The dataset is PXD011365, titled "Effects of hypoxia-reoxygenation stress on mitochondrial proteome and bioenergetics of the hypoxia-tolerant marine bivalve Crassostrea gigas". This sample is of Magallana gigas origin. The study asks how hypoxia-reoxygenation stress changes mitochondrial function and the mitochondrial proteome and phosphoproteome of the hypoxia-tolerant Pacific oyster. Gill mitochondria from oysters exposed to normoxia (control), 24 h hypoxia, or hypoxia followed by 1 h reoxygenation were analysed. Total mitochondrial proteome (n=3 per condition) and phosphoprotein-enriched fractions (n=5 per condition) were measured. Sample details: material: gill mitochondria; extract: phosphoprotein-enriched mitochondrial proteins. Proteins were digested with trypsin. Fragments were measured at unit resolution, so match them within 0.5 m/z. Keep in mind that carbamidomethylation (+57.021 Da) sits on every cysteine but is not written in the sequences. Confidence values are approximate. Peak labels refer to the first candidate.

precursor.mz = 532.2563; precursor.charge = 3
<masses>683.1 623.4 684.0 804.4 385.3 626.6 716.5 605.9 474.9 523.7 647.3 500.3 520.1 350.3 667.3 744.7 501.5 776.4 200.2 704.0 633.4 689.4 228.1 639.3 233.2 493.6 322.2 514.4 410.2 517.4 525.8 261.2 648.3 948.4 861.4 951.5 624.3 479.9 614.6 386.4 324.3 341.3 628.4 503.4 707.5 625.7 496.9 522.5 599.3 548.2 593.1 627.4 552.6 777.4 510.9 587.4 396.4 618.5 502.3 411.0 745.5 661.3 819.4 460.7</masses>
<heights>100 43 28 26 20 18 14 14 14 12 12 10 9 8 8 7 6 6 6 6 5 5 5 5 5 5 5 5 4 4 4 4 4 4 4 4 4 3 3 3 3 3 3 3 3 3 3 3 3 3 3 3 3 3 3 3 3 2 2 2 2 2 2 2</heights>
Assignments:
385.3: y3+
500.3: y4+
647.3: y5+
776.4: y6+
623.4: y10++
716.5: y11++
350.3: b2+
819.4: b6+
948.4: b7+
474.9: b7++
548.2: b8++
605.9: b9++
322.2: a2+
386.4: y3+ iso1
648.3: y5+ iso1
777.4: y6+ iso1
Likeliest peptide: YWKDPEEFDPLR
Certainty: firm, 99%
Elemental formula: C75H103N17O22 | Monoisotopic mass: 1593.7464 Da | Bonds covered: 6 of 11 | Observed mass: 1593.747 Da